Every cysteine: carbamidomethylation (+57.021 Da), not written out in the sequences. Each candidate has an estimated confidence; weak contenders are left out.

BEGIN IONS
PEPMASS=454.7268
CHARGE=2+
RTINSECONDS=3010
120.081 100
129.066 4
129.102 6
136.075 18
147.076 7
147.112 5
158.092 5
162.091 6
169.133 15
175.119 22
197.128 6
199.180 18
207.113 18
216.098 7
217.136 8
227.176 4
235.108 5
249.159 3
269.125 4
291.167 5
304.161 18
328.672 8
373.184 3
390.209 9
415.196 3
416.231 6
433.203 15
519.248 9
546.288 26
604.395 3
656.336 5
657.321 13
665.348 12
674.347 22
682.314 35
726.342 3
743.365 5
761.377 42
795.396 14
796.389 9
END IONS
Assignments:
120.081 imm. F
158.092 y1-NH3
175.119 y1
207.113 a2
216.098 SQ internal
235.108 b2
304.161 y2
328.672 y5-H2O 2+
415.196 y3-H2O
433.203 y3
546.288 y4
656.336 y5-H2O
657.321 y5-NH3
674.347 y5
743.365 y6-H2O
761.377 y6
First choice: FSQLEER 99%
Molecular formula: C39H61N11O14
Matched intensity: 60%
Species: Mus musculus
Observed mass: 907.439 Da

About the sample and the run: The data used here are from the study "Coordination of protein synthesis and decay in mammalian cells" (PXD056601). Sampled organism(s): Mus musculus. Digestion: trypsin. The instrument in this experiment was Orbitrap Exploris 480; ions were fragmented by HCD.